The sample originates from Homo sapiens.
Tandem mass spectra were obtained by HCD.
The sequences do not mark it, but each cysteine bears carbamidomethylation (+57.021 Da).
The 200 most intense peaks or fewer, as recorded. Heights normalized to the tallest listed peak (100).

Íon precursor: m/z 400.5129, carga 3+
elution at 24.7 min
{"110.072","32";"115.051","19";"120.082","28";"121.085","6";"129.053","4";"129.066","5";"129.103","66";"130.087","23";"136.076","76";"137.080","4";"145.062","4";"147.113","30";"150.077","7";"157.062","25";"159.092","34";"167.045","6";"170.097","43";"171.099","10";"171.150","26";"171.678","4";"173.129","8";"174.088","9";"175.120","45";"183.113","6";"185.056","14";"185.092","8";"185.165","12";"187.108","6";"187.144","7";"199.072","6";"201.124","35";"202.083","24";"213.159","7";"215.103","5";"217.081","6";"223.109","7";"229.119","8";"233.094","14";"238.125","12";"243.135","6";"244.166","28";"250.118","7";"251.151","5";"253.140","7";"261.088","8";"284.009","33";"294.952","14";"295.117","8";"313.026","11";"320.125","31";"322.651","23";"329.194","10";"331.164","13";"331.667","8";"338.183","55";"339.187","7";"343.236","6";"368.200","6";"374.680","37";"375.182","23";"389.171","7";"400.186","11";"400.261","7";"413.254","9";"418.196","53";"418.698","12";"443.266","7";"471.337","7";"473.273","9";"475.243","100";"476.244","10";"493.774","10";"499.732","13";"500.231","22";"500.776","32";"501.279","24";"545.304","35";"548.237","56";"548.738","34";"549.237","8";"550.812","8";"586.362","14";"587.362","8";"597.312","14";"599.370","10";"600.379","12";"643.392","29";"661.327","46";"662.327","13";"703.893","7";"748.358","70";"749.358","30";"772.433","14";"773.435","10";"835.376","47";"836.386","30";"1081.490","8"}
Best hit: SNYSSWHYR
Match confidence: 99%
Chemical formula: C54H70N16O16; Monoisotopic mass: 1198.5156 Da; Precursor mass error: +1.1 ppm; From protein: Geranylgeranyl transferase type-2 subunit alpha (RABGGTA, Q92696); Position in protein: 176-184; Species: Homo sapiens; Measured neutral mass: 1198.517 Da; Residues whose order the peaks leave open: S1-N2
Ion assignments: 475.243 -> y3, 136.076 -> imm. Y, 748.358 -> y5, 548.237 -> y8-NH3 2+, 338.183 -> y2, 418.196 -> y6 2+, 835.376 -> y6, 661.327 -> y4, 175.120 -> y1, 374.680 -> y5 2+, 159.092 -> imm. W, 548.738 -> y8-NH3 2+ isotope, 110.072 -> imm. H, 749.358 -> y5 isotope, 836.386 -> y6 isotope, 202.083 -> b2, 375.182 -> y5 2+ isotope, 322.651 -> y4-NH3 2+, 185.056 -> b2-NH3, 662.327 -> y4 isotope, 331.164 -> y4 2+, 499.732 -> y7 2+, 418.698 -> y6 2+ isotope, 238.125 -> y3 2+, 476.244 -> y3 isotope, 174.088 -> a2, 549.237 -> y8-NH3 2+ 2nd isotope, 331.667 -> y4 2+ isotope, 339.187 -> y2 isotope, 137.080 -> imm. Y isotope